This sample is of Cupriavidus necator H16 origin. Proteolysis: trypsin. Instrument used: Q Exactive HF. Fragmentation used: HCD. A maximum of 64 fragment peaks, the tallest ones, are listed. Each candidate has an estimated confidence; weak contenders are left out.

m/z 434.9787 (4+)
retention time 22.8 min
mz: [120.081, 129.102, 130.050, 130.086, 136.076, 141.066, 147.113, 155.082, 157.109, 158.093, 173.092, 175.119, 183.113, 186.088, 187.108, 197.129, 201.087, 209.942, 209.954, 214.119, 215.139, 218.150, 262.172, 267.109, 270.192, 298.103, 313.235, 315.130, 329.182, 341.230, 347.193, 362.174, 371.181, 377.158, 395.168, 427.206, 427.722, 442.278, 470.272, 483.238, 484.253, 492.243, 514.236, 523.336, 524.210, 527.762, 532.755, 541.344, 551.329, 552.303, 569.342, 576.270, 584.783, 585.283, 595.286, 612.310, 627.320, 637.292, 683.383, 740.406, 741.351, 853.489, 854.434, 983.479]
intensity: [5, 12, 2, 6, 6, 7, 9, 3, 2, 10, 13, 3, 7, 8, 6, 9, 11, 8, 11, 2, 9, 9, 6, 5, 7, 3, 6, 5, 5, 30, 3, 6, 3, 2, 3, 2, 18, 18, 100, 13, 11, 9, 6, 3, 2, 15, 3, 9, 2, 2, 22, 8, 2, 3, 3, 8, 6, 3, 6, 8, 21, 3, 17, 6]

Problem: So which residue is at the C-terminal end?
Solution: K, that is, lysine.

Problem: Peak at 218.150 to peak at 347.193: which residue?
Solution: The spacing comes out at 129.043. That corresponds to glutamate (E), residue mass 129.043.

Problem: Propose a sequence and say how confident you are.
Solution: {"RLAEVNAELEQHEAK": "very high"}

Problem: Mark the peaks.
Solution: y1-H2O at 129.102; y1-NH3 at 130.086; y1 at 147.113; int NA-CO at 158.093; int AE-CO at 173.092; int NA at 186.088; int AE at 201.087; int VN at 214.119; y2 at 218.150; int HE at 267.109; b2 at 270.192; a3 at 313.235; int NAE at 315.130; y3-H2O at 329.182; b3 at 341.230; y3 at 347.193; y6-H2O++ at 362.174; y6++ at 371.181; int EQH-H2O at 377.158; int EQH at 395.168; y7++ at 427.722; a4 at 442.278; b4 at 470.272; y8-H2O++ at 483.238; y4 at 484.253; y8++ at 492.243; int EQHE at 524.210; y9++ at 527.762; a5 at 541.344; b5-H2O at 551.329; b5 at 569.342; y10-NH3++ at 576.270; y10++ at 584.783; y10++ iso1 at 585.283; y5-NH3 at 595.286; y5 at 612.310; b6 at 683.383; y6 at 741.351; y7 at 854.434; y8 at 983.479

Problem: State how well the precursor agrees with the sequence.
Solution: The error is +0.2 ppm, given a calculated m/z of 434.9786.

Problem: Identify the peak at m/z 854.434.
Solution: The ion y7 accounts for m/z 854.434: the last 7 residues (LEQHEAK), charge 1+.